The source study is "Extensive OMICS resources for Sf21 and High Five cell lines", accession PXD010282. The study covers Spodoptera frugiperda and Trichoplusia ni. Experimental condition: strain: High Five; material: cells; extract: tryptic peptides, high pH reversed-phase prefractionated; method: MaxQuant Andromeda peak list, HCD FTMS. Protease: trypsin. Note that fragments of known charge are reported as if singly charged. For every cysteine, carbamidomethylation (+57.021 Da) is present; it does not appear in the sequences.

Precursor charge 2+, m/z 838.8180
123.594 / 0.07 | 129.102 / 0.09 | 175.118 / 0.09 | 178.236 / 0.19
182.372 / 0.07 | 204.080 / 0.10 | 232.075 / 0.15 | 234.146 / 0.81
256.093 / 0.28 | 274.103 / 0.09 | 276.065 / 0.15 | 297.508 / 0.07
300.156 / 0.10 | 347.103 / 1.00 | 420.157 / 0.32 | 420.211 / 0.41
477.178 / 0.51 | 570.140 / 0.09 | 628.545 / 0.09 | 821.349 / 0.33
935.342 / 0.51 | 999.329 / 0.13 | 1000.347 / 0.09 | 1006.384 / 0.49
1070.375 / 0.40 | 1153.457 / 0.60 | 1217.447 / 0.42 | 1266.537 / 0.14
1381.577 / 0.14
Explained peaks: y1 +R at 175.12 | y6^2+ at 420.16 | y7 +C at 999.33 | y8 +A at 1070.38 | y9 +F at 1217.45 | b2 +AC at 232.08 | b3 +D at 347.10 | y8-CH4SO at 1006.38 | y10-CH4SO at 1266.54 | b8-NH3 at 935.34 | a2 at 204.08
Assignment: ACDIFACNDM(ox)CQR, 99%
Precursor mass error: +0.2 ppm
Intensity explained: 47%
Bond coverage: 7 of 12
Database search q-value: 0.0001
Precursor neutral mass: 1675.621 Da
Order not shown by the fragments: A1-C2, N8-Q12